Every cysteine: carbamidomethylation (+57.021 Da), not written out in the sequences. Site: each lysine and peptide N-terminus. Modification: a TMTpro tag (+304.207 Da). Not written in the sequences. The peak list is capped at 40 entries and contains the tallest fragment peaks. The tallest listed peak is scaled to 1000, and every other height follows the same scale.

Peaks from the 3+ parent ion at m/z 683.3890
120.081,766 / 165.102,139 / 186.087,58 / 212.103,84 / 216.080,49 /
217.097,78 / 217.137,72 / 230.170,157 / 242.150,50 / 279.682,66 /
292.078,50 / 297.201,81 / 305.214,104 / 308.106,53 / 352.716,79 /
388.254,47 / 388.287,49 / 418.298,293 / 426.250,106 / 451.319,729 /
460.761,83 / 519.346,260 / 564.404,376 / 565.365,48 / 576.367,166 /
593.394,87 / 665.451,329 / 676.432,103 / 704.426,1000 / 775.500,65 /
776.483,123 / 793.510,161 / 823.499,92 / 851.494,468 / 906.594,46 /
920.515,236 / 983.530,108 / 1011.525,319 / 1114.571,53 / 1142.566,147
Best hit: LTGQFCMIQTLK
Assignment confidence: high
Chemical formula: C79[13C]14H156N18[15N]4O24S2 | Calculated monoisotopic mass: 2047.1455 Da | Bonds covered: 11 of 11 | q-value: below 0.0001 | Organism: Homo sapiens
Peak identities:
mz,ion
451.32,y1
564.40,y2
665.45,y3
793.51,y4
906.59,y5
418.30,b1
519.35,b2
576.37,b3
704.43,b4
851.49,b5
1011.53,b6
1142.57,b7
775.50,y4-H2O
776.48,y4-NH3
388.25,y4-H2O 2+
676.43,a4
823.50,a5
983.53,a6
1114.57,a7
186.09,int(GQ)
242.15,int(IQ)
292.08,int(CM)
308.11,int(FC)
120.08,imm. F
305.21,tag ion

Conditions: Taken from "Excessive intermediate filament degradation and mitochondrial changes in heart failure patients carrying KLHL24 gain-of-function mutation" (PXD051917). The sample derives from Homo sapiens. The study asks how a gain-of-function mutation in the ubiquitin ligase adaptor KLHL24 causes heart failure. It compares patient-derived induced pluripotent stem cell cardiomyocytes carrying the mutation with gene-repaired isogenic controls by TMT proteomics, and patient left ventricle tissue with control tissue by label-free proteomics. The peptides result from digestion with trypsin. Instrument: Orbitrap Exploris 480 (fragmentation by HCD).